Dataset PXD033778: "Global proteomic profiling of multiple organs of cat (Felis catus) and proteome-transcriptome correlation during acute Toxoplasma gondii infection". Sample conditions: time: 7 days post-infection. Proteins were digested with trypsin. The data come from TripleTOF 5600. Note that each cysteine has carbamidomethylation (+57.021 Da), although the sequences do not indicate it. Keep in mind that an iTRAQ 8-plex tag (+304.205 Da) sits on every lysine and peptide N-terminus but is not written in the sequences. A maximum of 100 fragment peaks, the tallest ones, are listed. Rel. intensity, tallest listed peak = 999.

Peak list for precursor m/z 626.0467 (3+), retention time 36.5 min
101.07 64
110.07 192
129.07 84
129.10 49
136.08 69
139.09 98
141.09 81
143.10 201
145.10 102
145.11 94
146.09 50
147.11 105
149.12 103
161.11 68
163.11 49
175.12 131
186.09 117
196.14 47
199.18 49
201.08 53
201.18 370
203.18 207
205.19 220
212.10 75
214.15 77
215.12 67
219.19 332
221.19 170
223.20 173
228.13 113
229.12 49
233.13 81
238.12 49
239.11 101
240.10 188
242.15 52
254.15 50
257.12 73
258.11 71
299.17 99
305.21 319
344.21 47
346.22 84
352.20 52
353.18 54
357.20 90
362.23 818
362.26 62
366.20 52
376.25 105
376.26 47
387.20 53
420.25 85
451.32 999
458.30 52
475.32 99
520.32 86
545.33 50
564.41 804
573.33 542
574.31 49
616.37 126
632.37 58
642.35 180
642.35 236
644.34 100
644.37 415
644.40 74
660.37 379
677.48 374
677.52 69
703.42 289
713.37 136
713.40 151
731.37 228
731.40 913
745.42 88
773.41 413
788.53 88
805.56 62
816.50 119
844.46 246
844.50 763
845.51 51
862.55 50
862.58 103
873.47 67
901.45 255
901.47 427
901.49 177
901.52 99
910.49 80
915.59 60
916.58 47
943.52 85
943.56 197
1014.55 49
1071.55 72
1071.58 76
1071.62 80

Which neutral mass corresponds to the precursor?
That works out to 1875.118 Da: (m/z − 1.00728) × 3.

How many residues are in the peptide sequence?
Length: 12 residues.

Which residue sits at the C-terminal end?
Lysine, i.e. K.

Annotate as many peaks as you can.
y1 451.32
y2 564.41
y3 677.48
y4 805.56
y5 862.55
b1 362.23
b3 573.33
b4 644.37
b5 773.41
b6 901.47
b7 1014.55
b8 1071.58
y4-NH3 788.53
a3 545.33
a4 616.37
a5 745.42
a6 873.47
internal QLG 299.17
immonium Q 101.07
intact tag 305.21

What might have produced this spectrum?
GPNAEQLGQLLK [0.90]

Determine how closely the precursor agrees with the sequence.
m/z calculated: 626.0419. Resulting error: +7.6 ppm.

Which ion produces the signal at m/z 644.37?
You are looking at b4 at m/z 644.37, which corresponds to the first 4 residues (GPNA), charge 1+.

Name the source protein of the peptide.
Protein phosphatase 6 regulatory subunit 1 (PPP6R1, A0ABI8AR28), residues 597 to 608.